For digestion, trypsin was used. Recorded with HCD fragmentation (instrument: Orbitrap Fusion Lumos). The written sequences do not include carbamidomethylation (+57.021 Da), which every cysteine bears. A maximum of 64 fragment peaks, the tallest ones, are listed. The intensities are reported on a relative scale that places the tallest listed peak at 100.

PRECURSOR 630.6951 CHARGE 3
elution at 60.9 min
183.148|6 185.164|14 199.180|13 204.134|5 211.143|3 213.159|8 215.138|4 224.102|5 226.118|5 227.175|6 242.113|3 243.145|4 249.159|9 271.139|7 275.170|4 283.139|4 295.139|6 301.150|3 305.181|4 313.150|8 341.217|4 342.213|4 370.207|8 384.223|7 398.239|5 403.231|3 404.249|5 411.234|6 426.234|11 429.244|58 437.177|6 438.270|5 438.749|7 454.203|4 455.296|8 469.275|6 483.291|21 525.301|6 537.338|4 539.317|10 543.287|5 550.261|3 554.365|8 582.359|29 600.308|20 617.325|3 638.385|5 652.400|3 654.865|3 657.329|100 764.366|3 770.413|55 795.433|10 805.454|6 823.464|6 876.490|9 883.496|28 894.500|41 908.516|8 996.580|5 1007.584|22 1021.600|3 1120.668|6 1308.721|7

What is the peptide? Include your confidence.
VLGGGVVPGSAILIGGNPGAGK (99%)

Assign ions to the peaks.
y2 (204.134); y3 (275.170); y5 (429.244); y6 (543.287); y7 (600.308); y8 (657.329); y9 (770.413); y10 (883.496); y11 (996.580); y15 (1308.721); y15^2 (654.865); b2 (213.159); b5 (384.223); b6 (483.291); b7 (582.359); b10 (823.464); b11 (894.500); b12 (1007.584); b13 (1120.668); b10-H2O (805.454); b11-H2O (876.490); a2 (185.164); a6 (455.296); a7 (554.365); int. IL-CO (199.180); int. PGS-H2O (224.102); int. PGA (226.118); int. IL (227.175); int. PGS (242.113); int. GGGV (271.139); int. PGAG (283.139); int. PGSA (313.150); int. LIGG (341.217); int. PGSAI (426.234); int. PGSAIL (539.317)

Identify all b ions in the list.
b2, b5, b6, b7, b10, b11, b12 and b13.

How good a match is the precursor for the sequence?
Calc. m/z 630.6984, error -5.3 ppm.

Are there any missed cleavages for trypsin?
None were missed.

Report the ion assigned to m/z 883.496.
The peak at m/z 883.496 is assigned to y10, which represents the last 10 residues (LIGGNPGAGK), charge 1+.